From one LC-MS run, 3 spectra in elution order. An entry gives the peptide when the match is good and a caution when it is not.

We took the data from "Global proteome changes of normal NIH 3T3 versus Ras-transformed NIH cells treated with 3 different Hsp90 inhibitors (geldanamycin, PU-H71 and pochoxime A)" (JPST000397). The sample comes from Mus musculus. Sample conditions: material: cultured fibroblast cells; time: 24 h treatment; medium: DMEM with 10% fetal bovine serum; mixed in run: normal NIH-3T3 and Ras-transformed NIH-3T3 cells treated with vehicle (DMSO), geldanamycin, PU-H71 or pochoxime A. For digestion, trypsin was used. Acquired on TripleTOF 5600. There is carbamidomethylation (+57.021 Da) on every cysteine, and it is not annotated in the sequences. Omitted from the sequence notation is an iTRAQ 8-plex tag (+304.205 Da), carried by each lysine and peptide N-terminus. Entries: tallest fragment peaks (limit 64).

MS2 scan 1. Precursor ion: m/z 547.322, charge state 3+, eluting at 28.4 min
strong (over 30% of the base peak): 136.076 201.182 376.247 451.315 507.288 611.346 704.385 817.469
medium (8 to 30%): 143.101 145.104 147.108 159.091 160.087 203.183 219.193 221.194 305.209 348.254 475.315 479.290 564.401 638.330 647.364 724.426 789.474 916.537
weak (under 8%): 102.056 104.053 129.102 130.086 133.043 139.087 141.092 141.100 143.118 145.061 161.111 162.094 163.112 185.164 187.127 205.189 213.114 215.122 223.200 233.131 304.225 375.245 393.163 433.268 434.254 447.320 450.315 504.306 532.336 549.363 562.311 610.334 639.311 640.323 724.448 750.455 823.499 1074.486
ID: AVGDGIVLCK (prob. 99%)
Molecular formula: C58[13C]14H126N18[15N]2O20S
Explained intensity: 50%
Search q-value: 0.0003
Peak annotations:
376.247  b(1)+
704.385  b(5)+
451.315  y(1)+
611.346  y(2)+
817.469  b(6)+
647.364  b(4)+
475.315  b(2)+
789.474  a(6)+
305.209  cleaved tag
724.426  y(3)+
916.537  b(7)+
348.254  a(1)+
532.336  b(3)+
447.320  a(2)+
133.043  imm C(cam)
823.499  y(4)+

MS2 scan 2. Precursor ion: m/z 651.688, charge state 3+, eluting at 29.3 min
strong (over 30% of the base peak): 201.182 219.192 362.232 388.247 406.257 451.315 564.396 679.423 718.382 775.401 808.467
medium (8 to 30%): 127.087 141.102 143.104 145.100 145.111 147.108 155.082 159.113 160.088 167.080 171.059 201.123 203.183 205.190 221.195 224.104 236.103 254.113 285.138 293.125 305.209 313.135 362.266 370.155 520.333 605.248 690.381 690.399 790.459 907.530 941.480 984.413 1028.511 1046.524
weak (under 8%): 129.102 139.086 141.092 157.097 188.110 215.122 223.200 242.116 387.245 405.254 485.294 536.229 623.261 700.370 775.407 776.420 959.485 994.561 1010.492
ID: TEAPEDVDLDLK (prob. 60%)
Peak annotations:
451.315  y(1)+
406.257  b(1)+
388.247  y(4)-NH3++
564.396  y(2)+
679.423  y(3)+
1028.511  b(7)-H2O+
305.209  cleaved tag
1046.524  b(7)+
907.530  y(5)+

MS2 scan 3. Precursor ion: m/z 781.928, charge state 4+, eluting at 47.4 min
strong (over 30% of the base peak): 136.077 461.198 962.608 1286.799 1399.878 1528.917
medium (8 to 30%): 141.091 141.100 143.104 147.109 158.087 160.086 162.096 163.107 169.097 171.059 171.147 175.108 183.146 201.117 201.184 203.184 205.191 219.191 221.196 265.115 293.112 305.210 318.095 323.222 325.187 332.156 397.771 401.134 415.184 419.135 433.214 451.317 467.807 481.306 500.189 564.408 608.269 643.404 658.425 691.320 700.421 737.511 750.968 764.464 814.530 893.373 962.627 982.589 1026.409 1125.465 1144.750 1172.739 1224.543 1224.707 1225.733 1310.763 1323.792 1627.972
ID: KGPAPLNLEVPAYEFTSDDVVVVG (prob. 90%)
Molecular formula: C129[13C]14H226N32[15N]2O43
Explained intensity: 43%
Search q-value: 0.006
Peak annotations:
1286.799  b(7)+
1528.917  b(9)+
136.077  imm Y
1399.878  b(8)+
461.198  int(PAYE)
1627.972  b(10)+
1172.739  b(6)+
737.511  b(1)+
325.187  int(PLN)
962.627  b(4)+
332.156  int(PAY)
175.108  y(2)+
397.771  b(2)++
608.269  int(PAYEF)
305.210  cleaved tag